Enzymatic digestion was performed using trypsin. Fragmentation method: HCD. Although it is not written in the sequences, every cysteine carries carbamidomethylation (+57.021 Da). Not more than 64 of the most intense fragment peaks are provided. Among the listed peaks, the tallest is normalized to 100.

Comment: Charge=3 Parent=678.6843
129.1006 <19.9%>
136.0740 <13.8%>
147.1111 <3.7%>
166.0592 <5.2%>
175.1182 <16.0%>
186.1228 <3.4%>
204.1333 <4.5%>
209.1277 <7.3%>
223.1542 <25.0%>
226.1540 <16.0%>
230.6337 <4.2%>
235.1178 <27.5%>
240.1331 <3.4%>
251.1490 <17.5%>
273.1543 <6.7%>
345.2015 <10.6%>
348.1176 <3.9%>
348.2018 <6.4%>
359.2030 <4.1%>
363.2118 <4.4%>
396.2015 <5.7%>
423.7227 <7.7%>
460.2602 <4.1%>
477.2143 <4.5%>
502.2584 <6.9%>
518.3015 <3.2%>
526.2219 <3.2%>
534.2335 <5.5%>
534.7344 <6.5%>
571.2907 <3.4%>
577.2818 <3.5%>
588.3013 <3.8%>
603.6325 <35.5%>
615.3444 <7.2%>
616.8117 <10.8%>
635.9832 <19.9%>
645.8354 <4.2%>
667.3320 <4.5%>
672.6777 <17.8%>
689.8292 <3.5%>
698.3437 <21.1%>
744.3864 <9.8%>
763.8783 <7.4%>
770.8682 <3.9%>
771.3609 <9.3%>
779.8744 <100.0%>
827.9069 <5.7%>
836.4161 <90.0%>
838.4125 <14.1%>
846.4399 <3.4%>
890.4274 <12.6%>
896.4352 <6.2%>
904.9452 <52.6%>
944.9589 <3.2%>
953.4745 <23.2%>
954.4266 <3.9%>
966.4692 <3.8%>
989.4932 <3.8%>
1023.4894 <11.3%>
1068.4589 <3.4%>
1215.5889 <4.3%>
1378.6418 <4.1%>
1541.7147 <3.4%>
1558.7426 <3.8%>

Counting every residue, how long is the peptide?
Number of residues: 16.

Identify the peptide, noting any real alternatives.
KPHIYYGSLEEKERER
Match confidence: 99%
Lower-ranked matches: none close

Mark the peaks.
779.8744: y12++
836.4161: y13++
904.9452: y14++
603.6325: y14+++
235.1178: internal-PH
223.1542: internal-HI-CO
953.4745: y15++
698.3437: y11++
635.9832: y15+++
672.6777: parent-H2O+++
251.1490: internal-HI
175.1182: y1
226.1540: b2
136.0740: immonium Y
616.8117: y10++
345.2015: b3-H2O
771.3609: y12-NH3++
423.7227: y6++
209.1277: b2-NH3
348.2018: internal-PHI
896.4352: y14-NH3++
827.9069: y13-NH3++
363.2118: b3
1215.5889: y10-NH3
230.6337: y3++
460.2602: y3
359.2030: y5++
1378.6418: y11-NH3
770.8682: y12-H2O++
588.3013: y9++
1558.7426: y12
689.8292: y11-NH3++
1541.7147: y12-NH3
846.4399: y6
571.2907: y4-H2O
944.9589: y15-NH3++